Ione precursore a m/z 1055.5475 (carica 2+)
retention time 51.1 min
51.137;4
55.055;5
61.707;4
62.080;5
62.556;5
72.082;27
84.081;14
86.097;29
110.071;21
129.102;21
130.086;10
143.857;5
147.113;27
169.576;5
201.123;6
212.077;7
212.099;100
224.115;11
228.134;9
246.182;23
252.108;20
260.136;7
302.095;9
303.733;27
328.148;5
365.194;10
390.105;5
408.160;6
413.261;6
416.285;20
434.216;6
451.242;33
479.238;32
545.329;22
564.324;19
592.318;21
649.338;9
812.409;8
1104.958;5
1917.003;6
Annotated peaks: 147.113 -> y1 +K, 246.182 -> y2 +V, 416.285 -> y4 +GL, 545.329 -> y5 +E, 228.134 -> b2 +VQ, 479.238 -> b4 +NH, 592.318 -> b5 +L, 649.338 -> b6 +G, 812.409 -> b7 +Y, 129.102 -> y1-H2O, 130.086 -> y1-NH3, 451.242 -> a4, 564.324 -> a5, 224.115 -> int. NH-CO, 252.108 -> int. NH, 365.194 -> int. NHL, 72.082 -> imm(V), 84.081 -> imm(K-NH3), 86.097 -> imm(L/I), 110.071 -> imm(H)
Peptide: VQNHLGYPEVELADEGLVK
Estimated probability: 98%
Not ruled out: -
Chemical formula: C94H148N24O31
Calculated monoisotopic mass: 2109.0742 Da
Mass error: +2.9 ppm
Matched intensity: 63%
Bonds covered: 9 of 18
Protein match: Proline--tRNA ligase (proS, A0ABM9MRV8)
Position in protein: 309-327
Neutral mass: 2109.080 Da
Residues whose order the peaks leave open: V1-Q2, N3-H4, P8-D14, G16-L17

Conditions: Species of origin: Fructobacillus tropaeoli. Conditions of this sample: strain: CRL 2034; material: cell-free extract; medium: MRSf; time: 24 h growth; extract: size-exclusion chromatography selenium peak fraction, trypsin digest. The protein sample was treated with trypsin for digestion. Setup: Q Exactive HF, HCD.